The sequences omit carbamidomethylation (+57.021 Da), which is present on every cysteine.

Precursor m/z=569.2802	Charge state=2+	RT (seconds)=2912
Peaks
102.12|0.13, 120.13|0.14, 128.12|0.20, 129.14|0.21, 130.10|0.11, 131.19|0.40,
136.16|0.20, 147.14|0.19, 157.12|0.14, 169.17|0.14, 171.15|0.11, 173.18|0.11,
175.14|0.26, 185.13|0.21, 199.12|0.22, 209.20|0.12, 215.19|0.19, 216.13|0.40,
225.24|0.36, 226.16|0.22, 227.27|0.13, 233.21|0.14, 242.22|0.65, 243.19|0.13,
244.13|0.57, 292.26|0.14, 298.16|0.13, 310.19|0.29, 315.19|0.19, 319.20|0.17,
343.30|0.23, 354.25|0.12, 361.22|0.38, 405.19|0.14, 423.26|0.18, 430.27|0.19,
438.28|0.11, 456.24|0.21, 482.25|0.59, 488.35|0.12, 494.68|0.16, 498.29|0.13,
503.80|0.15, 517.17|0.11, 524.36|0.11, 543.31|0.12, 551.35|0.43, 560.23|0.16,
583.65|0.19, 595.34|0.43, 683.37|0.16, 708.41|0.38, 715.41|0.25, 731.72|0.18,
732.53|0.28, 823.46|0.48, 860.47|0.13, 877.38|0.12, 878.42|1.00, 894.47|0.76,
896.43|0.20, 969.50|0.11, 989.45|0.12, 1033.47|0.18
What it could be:
#1 NEADLIYGSR, firm
Modifications: none
Formula: C48H76N14O18
Share of listed intensity explained: 34%
From protein: Uncharacterized protein (SPN3US_0047, G5DEE0)
Taxon: Salmonella phage
Residues whose order the peaks leave open: N1-E2, G8-S9
Fragment annotation: Imm-Y at 136.16; y1-H2O at 157.12; y1 at 175.14; a2 at 216.13; b2 at 244.13; b3-NH3 at 298.16; b3 at 315.19; y3 at 319.20; b4 at 430.27; y4 at 482.25; b5 at 543.31; prec-H2O²⁺ at 560.23; y5 at 595.34; y6 at 708.41; y7 at 823.46; y8 at 894.47

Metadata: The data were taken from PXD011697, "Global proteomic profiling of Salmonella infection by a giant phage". The sample was prepared from Salmonella phage SPN3US. Experimental condition: material: cells; medium: M9CA medium with glucose. Enzyme: trypsin. The experiment used Orbitrap Fusion Lumos as its mass spectrometer. The fragment scans are low resolution (about ±0.5 m/z).